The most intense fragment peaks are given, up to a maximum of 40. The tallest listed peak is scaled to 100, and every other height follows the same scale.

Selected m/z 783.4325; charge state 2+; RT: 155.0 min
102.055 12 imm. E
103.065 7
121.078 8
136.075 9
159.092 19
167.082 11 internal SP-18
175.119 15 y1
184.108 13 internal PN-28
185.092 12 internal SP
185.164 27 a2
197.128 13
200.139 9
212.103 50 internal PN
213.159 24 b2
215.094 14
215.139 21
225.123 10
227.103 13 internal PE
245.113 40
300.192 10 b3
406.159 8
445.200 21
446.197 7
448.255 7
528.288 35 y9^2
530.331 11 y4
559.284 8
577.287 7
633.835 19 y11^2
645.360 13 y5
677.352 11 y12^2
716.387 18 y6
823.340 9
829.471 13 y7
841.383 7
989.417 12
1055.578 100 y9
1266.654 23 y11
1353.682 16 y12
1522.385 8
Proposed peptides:
1) VLSPNPELADLIER, very high, 99%
Modifications: none
Calculated monoisotopic mass: 1564.8461 Da
Precursor error: +2.8 ppm
Explained intensity: 64%
Backbone bonds with an ion: 8 of 13
Measured neutral mass: 1564.850 Da
Order taken from the database: V1-L2, P4-N5, P6-E7, L11-E13

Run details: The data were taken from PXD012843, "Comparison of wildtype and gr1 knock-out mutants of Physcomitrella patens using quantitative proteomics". Origin (species): Physcomitrium patens. Recorded for this sample: material: protonema; treatment: high light; time: 1 h; mixed genotypes: wild type background (plastid roGFP2 sensor line) and gr1 knockout. For digestion, trypsin was used. MS instrument: Q Exactive | fragmentation: HCD.